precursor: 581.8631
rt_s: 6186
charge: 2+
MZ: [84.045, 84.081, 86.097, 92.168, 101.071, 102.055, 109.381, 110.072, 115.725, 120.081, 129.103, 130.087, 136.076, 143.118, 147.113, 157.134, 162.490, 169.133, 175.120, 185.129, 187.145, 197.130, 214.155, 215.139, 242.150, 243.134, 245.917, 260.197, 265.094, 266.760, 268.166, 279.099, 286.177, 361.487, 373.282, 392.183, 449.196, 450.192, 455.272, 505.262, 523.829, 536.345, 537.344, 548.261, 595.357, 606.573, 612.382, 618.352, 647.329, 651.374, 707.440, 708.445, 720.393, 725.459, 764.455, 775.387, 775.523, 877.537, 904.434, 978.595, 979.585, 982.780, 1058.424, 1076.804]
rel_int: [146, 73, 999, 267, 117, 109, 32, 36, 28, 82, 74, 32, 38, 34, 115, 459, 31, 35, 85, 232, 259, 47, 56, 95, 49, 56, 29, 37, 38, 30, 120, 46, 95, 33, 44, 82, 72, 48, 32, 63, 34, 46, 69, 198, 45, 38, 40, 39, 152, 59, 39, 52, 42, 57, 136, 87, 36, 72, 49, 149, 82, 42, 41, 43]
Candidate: ALTLLDYLIK
Conf.: 0.65
Alternatives: ALTLLDYLLK (prob. 0.30)
I/L variants: identical fragment masses.
Explained peaks (first sequence): 84.081: K-NH3 immonium, 86.097: L/I immonium, 129.103: y1-H2O+, 130.087: y1-NH3+, 136.076: Y immonium, 147.113: y1+, 157.134: a2+, 185.129: b2+, 187.145: internal-LT-CO, 197.130: internal-LT-H2O, 215.139: internal-LT, 260.197: y2+, 268.166: b3-H2O+, 279.099: internal-DY, 286.177: b3+, 373.282: y3+, 392.183: internal-LDY, 536.345: y4+, 651.374: y5+, 764.455: y6+, 877.537: y7+, 978.595: y8+

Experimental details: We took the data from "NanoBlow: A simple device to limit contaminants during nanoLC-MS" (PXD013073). Species of origin: Mus musculus. Recorded for this sample: material: brain tryptic digest; dose: 100 ng peptide injected. The proteins underwent trypsin digestion. Instrument used: Q Exactive. Fragmentation used: HCD.